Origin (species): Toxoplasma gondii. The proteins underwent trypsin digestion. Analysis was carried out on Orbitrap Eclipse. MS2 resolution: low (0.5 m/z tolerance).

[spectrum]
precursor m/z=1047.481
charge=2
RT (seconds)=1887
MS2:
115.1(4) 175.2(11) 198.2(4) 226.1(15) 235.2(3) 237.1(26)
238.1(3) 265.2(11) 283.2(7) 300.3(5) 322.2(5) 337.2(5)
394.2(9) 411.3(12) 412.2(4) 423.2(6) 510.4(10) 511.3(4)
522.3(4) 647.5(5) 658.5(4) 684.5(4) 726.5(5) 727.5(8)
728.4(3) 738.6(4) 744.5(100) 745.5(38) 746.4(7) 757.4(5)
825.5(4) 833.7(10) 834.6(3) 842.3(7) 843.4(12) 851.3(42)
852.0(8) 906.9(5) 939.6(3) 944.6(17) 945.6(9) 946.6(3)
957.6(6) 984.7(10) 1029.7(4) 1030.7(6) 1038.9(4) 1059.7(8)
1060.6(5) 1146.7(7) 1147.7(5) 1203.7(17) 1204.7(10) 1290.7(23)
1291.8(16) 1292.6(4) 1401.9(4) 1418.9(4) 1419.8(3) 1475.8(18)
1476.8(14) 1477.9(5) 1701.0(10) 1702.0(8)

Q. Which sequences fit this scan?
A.
1. TYEPQGQSGSDTVPHSTFR [99%]

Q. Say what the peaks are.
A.
175.2	y(1)
237.1	a(2)
265.2	b(2)
322.2	y(2)
394.2	b(3)
423.2	y(3)
510.4	y(4)
511.3	y(4) M+1
647.5	y(5)
658.5	b(6)-H2O
726.5	y(6)-H2O
727.5	y(6)-NH3
728.4	y(6)-NH3 M+1
738.6	y(14)++
744.5	y(6)
745.5	y(6) M+1
825.5	y(7)-H2O
843.4	y(7)
851.3	y(16)++
944.6	y(8)
945.6	y(8) M+1
1059.7	y(9)
1060.6	y(9) M+1
1146.7	y(10)
1147.7	y(10) M+1
1203.7	y(11)
1204.7	y(11) M+1
1290.7	y(12)
1291.8	y(12) M+1
1401.9	y(13)-NH3
1418.9	y(13)
1475.8	y(14)
1476.8	y(14) M+1
1701.0	y(16)
1702.0	y(16) M+1

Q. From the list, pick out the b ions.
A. b2 and b3.